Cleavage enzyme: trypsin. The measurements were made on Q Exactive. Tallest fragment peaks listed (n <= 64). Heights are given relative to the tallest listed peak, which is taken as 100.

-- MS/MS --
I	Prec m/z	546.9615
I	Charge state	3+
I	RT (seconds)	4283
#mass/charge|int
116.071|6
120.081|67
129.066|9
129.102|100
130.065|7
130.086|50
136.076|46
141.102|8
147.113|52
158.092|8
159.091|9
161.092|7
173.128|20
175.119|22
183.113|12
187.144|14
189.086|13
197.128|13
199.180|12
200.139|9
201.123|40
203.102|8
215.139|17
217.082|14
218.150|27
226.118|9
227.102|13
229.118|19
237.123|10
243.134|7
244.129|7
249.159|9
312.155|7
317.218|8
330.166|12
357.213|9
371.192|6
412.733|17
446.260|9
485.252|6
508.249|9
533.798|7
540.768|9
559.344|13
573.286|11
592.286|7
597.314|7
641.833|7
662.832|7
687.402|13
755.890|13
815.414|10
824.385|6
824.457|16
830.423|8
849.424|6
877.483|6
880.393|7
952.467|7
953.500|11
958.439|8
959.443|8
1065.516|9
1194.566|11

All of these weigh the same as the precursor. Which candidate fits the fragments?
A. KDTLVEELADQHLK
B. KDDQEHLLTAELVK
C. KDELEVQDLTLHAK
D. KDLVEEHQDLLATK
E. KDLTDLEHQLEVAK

E. In terms of matched b and y ions, the counts are 7 for A, 5 for B, 4 for C, 5 for D and 19 for E.

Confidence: confident, 99%
Assignments:
- y1-H2O, 129.10
- y1, 147.11
- y1-NH3, 130.09
- y2-NH3, 201.12
- y2, 218.15
- y7^2+, 412.73
- y7, 824.46
- y13^2+, 755.89
- y5, 559.34
- y6, 687.40
- b2-NH3, 227.10
- internal-DLT, 330.17
- b5, 573.29
- y8, 953.50
- b7, 815.41
- y2-H2O, 200.14
- y4, 446.26
- internal-LEHQ, 508.25
- b2-H2O, 226.12
- b3, 357.21
- b9^2+, 540.77
- y3, 317.22
- y9^2+, 533.80
- y11^2+, 641.83
- b8, 952.47
- b2, 244.13
- internal-DLT-H2O, 312.16
- b10^2+, 597.31
- internal-QLE, 371.19